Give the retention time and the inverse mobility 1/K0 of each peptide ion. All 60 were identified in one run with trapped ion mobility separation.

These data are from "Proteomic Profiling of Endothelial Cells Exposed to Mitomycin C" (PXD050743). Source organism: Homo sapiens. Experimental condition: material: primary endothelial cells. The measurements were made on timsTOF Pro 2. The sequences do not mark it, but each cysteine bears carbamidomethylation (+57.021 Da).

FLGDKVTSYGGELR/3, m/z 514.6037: 28.0 min, 1/K0 0.812
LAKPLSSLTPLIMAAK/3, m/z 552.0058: 51.3 min, 1/K0 0.884
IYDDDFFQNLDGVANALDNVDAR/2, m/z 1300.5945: 61.0 min, 1/K0 1.328
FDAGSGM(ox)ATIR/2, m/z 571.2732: 13.9 min, 1/K0 0.886
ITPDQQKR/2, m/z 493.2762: 5.5 min, 1/K0 0.837
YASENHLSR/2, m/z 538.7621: 6.6 min, 1/K0 0.865
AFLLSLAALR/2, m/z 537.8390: 58.0 min, 1/K0 0.878
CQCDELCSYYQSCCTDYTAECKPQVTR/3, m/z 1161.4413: 32.6 min, 1/K0 1.095
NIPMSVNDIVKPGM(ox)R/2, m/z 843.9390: 33.7 min, 1/K0 1.105
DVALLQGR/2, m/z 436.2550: 22.8 min, 1/K0 0.793
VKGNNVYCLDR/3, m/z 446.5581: 12.8 min, 1/K0 0.718
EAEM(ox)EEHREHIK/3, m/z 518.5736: 5.5 min, 1/K0 0.781
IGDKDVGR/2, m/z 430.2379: 6.3 min, 1/K0 0.792
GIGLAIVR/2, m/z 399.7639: 33.0 min, 1/K0 0.781
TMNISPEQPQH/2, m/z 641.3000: 15.1 min, 1/K0 0.920
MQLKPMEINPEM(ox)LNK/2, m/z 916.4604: 35.1 min, 1/K0 1.119
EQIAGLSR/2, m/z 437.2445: 13.7 min, 1/K0 0.798
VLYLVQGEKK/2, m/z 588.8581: 18.8 min, 1/K0 0.934
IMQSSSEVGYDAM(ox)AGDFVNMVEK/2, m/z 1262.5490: 45.2 min, 1/K0 1.343
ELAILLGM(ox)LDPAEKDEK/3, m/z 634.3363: 50.8 min, 1/K0 0.878
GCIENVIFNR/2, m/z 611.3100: 35.2 min, 1/K0 0.921
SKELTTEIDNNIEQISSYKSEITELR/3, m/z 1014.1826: 50.5 min, 1/K0 1.050
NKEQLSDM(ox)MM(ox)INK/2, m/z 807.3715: 14.2 min, 1/K0 1.032
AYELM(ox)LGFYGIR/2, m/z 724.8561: 53.3 min, 1/K0 0.989
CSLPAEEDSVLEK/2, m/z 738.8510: 24.8 min, 1/K0 1.015
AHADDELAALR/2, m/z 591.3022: 18.4 min, 1/K0 0.928
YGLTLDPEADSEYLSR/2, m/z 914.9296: 44.6 min, 1/K0 1.110
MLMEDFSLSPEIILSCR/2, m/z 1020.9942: 61.0 min, 1/K0 1.205
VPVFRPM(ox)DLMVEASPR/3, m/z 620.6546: 42.2 min, 1/K0 0.902
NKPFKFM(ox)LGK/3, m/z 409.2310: 19.6 min, 1/K0 0.724
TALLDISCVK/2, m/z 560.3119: 36.0 min, 1/K0 0.894
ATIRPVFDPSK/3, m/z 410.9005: 22.0 min, 1/K0 0.762
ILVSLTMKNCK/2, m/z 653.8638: 42.6 min, 1/K0 0.957
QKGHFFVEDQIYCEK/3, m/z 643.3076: 24.9 min, 1/K0 0.920
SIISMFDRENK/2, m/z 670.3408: 34.8 min, 1/K0 0.983
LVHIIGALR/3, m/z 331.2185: 28.3 min, 1/K0 0.721
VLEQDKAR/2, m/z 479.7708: 6.0 min, 1/K0 0.859
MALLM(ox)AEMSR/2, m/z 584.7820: 31.8 min, 1/K0 0.906
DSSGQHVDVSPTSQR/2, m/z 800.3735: 9.1 min, 1/K0 1.007
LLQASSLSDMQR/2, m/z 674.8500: 26.0 min, 1/K0 0.963
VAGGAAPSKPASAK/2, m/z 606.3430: 6.3 min, 1/K0 0.952
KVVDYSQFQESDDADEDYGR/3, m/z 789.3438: 21.4 min, 1/K0 0.929
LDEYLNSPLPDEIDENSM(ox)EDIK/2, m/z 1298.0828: 44.0 min, 1/K0 1.311
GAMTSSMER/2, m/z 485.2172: 8.9 min, 1/K0 0.823
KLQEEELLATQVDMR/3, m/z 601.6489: 33.3 min, 1/K0 0.892
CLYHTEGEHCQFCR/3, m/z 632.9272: 12.1 min, 1/K0 0.871
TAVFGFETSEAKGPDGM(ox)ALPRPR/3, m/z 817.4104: 33.7 min, 1/K0 0.997
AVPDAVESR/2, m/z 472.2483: 10.5 min, 1/K0 0.809
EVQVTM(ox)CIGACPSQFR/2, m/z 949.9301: 29.5 min, 1/K0 1.108
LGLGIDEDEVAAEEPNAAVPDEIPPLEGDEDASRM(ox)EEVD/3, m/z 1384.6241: 54.2 min, 1/K0 1.186
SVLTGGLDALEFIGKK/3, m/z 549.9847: 54.2 min, 1/K0 0.841
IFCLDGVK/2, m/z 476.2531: 31.5 min, 1/K0 0.818
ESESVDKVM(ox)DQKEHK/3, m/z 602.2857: 6.1 min, 1/K0 0.841
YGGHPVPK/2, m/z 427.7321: 6.5 min, 1/K0 0.779
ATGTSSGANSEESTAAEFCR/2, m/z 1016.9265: 15.5 min, 1/K0 1.113
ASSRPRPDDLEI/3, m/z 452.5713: 20.0 min, 1/K0 0.723
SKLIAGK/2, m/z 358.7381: 6.9 min, 1/K0 0.727
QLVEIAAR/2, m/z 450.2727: 20.8 min, 1/K0 0.799
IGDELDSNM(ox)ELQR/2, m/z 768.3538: 18.8 min, 1/K0 0.981
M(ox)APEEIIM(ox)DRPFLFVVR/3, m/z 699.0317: 54.2 min, 1/K0 0.933